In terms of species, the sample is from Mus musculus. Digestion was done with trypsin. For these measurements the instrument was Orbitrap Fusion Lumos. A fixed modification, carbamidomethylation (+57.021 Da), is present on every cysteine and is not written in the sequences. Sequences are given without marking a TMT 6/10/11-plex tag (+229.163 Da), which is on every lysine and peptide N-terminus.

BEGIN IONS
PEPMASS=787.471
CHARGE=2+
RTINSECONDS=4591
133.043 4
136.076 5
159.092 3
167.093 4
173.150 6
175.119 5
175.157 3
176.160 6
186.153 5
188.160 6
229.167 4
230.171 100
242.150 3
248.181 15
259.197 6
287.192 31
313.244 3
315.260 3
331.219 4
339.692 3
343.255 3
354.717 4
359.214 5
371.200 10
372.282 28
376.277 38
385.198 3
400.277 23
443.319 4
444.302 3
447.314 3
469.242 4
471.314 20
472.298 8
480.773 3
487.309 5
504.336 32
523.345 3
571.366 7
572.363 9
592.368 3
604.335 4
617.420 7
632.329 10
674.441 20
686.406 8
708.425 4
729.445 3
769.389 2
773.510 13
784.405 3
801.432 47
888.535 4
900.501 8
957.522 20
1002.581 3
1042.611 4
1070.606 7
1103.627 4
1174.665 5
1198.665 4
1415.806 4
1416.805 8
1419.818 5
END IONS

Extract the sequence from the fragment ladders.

Precursor: m/z 787.471; charge: 2+; neutral mass: 1572.927 Da.

y ions read from the C-terminal end; the starting point is water plus a proton (19.018):
y1 376.277: +357.259 = K(+229.16)
y2 504.336: +128.059 = Q
y3 617.420: +113.084 = L/I
y4 674.441: +57.021 = G
y5 773.510: +99.069 = V
y6 888.535: +115.025 = D
y7 1002.581: +114.046 = N
y8 1103.627: +101.046 = T
y9 1174.665: +71.038 = A
What remains between the final y ion and the whole peptide (MH+)? 399.27 = a mass that would fit A + V, or G + L/I, after taking off the terminal +229.16

Start at 1.007 (a proton) and follow the b series from the N-terminus:
b1 287.192: +286.185 = G with the terminal +229.16
b2 400.277: +113.085 = L/I
b3 471.314: +71.037 = A
b4 572.363: +101.049 = T
b5 686.406: +114.043 = N
b6 801.432: +115.026 = D
b7 900.501: +99.069 = V
b8 957.522: +57.021 = G
b9 1070.606: +113.084 = L/I
b10 1198.665: +128.059 = Q
MH+ less water exceeds the last b ion by 357.26, corresponding to K(+229.16)

The matched sequence, GIATNDVGIQK, has a theoretical mass of 1572.924 Da. The masses do not tell L from I, so that choice is not read from the ladders.

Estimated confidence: very strong
Fragment annotation: 230.171: tag ion | 242.150: internal-IQ | 259.197: a1 | 287.192: b1 | 372.282: a2 | 376.277: y1 | 400.277: b2 | 443.319: a3 | 471.314: b3 | 487.309: y2-NH3 | 504.336: y2 | 572.363: b4 | 617.420: y3 | 674.441: y4 | 686.406: b5 | 773.510: y5 | 784.405: b6-NH3 | 801.432: b6 | 888.535: y6 | 900.501: b7 | 957.522: b8 | 1002.581: y7 | 1042.611: a9 | 1070.606: b9 | 1103.627: y8 | 1174.665: y9 | 1198.665: b10